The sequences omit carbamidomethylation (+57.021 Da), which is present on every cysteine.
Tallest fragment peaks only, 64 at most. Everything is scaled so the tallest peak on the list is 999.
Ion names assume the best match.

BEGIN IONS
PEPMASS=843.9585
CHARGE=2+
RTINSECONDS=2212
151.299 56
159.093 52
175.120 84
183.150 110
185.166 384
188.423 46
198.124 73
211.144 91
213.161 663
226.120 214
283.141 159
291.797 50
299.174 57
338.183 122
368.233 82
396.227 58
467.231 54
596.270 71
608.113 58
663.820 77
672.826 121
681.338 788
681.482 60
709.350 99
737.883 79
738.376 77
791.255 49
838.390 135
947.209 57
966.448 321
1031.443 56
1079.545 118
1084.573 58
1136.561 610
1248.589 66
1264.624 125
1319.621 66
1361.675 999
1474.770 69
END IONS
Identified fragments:
m/z 1361.675: y11
m/z 681.338: y11^2
m/z 213.161: b2
m/z 1136.561: y9
m/z 185.166: a2
m/z 966.448: y7
m/z 226.120: internal-PQ
m/z 283.141: internal-PQG
m/z 838.390: y6
m/z 1264.624: y10
m/z 338.183: y2
m/z 672.826: y11-NH3^2
m/z 1079.545: y8
m/z 183.150: internal-LP-CO
m/z 709.350: y5
m/z 211.144: internal-LP
m/z 175.120: y1
m/z 737.883: y12^2
m/z 198.124: internal-PQ-CO
m/z 596.270: y4
m/z 1474.770: y12
m/z 396.227: internal-LPQG
m/z 299.174: internal-QGI
m/z 467.231: y3
Hits:
1. VLLPQGIQELEEYR | near certain
Modified residues: none | Monoisotopic mass: 1685.8988 Da | Error: +2.1 ppm | Matched intensity: 86% | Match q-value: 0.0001 | Measured neutral mass: 1685.902 Da

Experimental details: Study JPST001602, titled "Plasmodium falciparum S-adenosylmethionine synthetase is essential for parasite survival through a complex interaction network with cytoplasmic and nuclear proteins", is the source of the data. Sample details: organism: Plasmodium falciparum; strain: NF54; extract: streptavidin pull-down of biotinylated proteins; method: nanoLC-MS/MS Orbitrap Exploris 480 DDA positive mode. Enzyme: trypsin. Dissociation method: HCD.